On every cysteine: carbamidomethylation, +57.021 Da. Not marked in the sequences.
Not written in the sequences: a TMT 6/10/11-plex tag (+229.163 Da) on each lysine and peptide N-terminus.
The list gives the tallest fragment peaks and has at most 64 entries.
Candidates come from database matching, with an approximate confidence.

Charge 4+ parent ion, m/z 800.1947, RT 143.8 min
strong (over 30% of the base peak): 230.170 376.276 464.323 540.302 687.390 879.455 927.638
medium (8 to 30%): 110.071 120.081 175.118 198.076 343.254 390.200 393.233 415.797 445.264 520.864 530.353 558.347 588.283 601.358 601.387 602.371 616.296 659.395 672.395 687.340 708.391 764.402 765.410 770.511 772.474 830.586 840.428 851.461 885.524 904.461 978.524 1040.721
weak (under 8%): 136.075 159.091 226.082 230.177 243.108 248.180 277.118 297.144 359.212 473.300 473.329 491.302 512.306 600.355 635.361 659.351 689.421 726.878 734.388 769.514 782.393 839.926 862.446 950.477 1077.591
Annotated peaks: 120.081 [F immonium] | 136.075 [Y immonium] | 230.170 [whole tag] | 243.108 [internal NQ] | 277.118 [internal FE] | 376.276 [y1] | 393.233 [b1] | 415.797 [y3^2] | 464.323 [y4^2] | 512.306 [a2] | 520.864 [y5^2] | 540.302 [b2] | 708.391 [b4] | 765.410 [b5] | 830.586 [y3] | 851.461 [a6] | 879.455 [b6] | 927.638 [y4] | 978.524 [b7] | 1040.721 [y5] | 1077.591 [b8]
First choice: YFPAGNVVNQGYFEENVLPPKK
Match probability: 0.99
Chemical formula: C142[13C]12H232N31[15N]3O39 | Monoisotopic mass: 3196.7530 Da | Error: -1.0 ppm | Explained intensity: 50% | Backbone bonds with an ion: 11 of 21 | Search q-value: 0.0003 | Source protein: Golgi-associated plant pathogenesis-related protein 1 (GLIPR2, A0A5G2QSD6) | Location: 182-203 | Precursor neutral mass: 3196.750 Da | Stretches of unproven order: P3-A4, N9-V17, P20-K21

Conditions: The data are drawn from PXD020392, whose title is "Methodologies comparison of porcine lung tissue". Source species: Sus scrofa domesticus. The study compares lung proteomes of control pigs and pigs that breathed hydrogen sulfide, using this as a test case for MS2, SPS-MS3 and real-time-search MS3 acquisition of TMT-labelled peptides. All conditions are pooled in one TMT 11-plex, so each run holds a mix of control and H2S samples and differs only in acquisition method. Conditions of this sample: material: lung tissue; tmt mix: control and hydrogen sulfide inhalation lung samples; fraction: fraction 4. Peptides were generated by digestion with trypsin. Fragmentation was carried out by HCD, with Orbitrap Fusion Lumos as the instrument.